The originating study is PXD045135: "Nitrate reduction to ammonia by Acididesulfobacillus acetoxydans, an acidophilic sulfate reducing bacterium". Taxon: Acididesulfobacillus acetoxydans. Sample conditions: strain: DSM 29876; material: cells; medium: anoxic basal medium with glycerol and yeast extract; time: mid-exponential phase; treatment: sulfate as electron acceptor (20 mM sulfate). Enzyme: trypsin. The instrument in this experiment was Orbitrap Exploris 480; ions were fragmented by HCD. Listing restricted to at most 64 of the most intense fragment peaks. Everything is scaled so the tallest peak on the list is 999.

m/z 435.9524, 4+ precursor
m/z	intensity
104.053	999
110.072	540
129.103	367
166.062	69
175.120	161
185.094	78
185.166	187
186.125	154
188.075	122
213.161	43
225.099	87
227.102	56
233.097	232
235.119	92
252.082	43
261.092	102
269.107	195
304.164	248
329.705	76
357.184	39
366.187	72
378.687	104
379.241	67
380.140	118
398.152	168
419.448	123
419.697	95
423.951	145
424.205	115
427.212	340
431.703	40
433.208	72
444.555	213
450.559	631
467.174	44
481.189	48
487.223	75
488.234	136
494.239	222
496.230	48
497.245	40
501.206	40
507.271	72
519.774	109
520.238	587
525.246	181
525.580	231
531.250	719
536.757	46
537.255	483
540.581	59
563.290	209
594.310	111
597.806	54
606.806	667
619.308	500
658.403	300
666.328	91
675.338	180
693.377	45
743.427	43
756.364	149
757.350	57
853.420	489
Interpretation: MEMHSSGKPHVSEER
How sure: 99%
Close rivals: -
Modified residues: none | Formula: C70H113N23O25S2 | Theoretical neutral mass: 1739.7719 Da | Cleavages seen: 13 of 14 | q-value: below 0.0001 | Protein: Ferredoxin (DEACI_1613, A0A8S0X4P3) | Location: 182-196 | Organism: Acididesulfobacillus acetoxydans | Residues whose order the peaks leave open: G7-K8
Identified fragments:
104.053	999	imm(M)
110.072	540	imm(H)
129.103	367	n/a
166.062	69	n/a
175.120	161	y1
185.094	78	n/a
185.166	187	n/a
186.125	154	int GK
188.075	122	n/a
213.161	43	n/a
225.099	87	int HS
227.102	56	n/a
233.097	232	a2
235.119	92	int PH
252.082	43	n/a
261.092	102	b2
269.107	195	int MH
304.164	248	y2
329.705	76	n/a
357.184	39	n/a
366.187	72	n/a
378.687	104	y6++
379.241	67	n/a
380.140	118	int EMH-H2O
398.152	168	int EMH
419.448	123	n/a
419.697	95	n/a
423.951	145	n/a
424.205	115	n/a
427.212	340	y7++
431.703	40	n/a
433.208	72	y3
444.555	213	n/a
450.559	631	y12+++
467.174	44	n/a
481.189	48	n/a
487.223	75	n/a
488.234	136	n/a
494.239	222	y13+++
496.230	48	n/a
497.245	40	n/a
501.206	40	n/a
507.271	72	n/a
519.774	109	y9++
520.238	587	y4
525.246	181	n/a
525.580	231	n/a
531.250	719	n/a
536.757	46	n/a
537.255	483	y14+++
540.581	59	n/a
563.290	209	y10++
594.310	111	n/a
597.806	54	y11-H2O++
606.806	667	y11++
619.308	500	y5
658.403	300	n/a
666.328	91	y12-H2O++
675.338	180	y12++
693.377	45	n/a
743.427	43	n/a
756.364	149	y6
757.350	57	n/a
853.420	489	y7